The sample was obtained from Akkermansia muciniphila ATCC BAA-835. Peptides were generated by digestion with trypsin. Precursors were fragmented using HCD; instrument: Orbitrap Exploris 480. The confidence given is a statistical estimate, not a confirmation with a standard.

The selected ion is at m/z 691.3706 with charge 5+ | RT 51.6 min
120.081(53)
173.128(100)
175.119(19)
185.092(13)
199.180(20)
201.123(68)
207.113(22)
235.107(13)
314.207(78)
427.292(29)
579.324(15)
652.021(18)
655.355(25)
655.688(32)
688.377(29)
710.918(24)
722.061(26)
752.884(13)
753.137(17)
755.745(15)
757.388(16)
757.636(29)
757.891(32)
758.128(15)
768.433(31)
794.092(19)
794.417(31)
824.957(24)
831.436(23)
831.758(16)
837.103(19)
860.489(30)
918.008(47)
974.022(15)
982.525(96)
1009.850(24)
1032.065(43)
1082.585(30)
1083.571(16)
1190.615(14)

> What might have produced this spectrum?
SIIIPSVSFEDTTVEDAIDYLRKKSIELDR (99%)

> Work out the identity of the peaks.
y1 = 175.12, y7 = 860.49, y11(2+) = 710.92, y12(2+) = 768.43, y15(2+) = 918.01, y16(2+) = 982.53, y16(3+) = 655.36, y17(2+) = 1032.07, y17(3+) = 688.38, y18(2+) = 1082.59, y18(3+) = 722.06, y19(3+) = 755.75, y20(2+) = 1190.62, y20(3+) = 794.09, y21(3+) = 837.10, b2 = 201.12, b3 = 314.21, b4 = 427.29, y16-NH3(2+) = 974.02, a2 = 173.13, internal PS = 185.09, internal SF-CO = 207.11, internal SF = 235.11, imm. F = 120.08, y16(3+) isotope = 655.69